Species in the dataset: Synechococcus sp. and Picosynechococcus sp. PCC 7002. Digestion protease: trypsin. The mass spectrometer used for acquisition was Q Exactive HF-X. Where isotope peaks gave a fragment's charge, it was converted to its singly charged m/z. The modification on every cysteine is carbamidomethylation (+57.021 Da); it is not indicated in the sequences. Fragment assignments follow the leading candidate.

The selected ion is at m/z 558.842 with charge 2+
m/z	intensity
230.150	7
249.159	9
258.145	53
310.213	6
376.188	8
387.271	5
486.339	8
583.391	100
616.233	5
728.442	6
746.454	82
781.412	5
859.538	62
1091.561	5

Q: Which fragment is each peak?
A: [(387.271, "y3"), (486.339, "y4"), (583.391, "y5"), (746.454, "y6"), (859.538, "y7"), (258.145, "b3"), (230.150, "a3"), (310.213, "internal-PVI")]

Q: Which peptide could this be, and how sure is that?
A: {"SGIIYPVIVR": "99%"}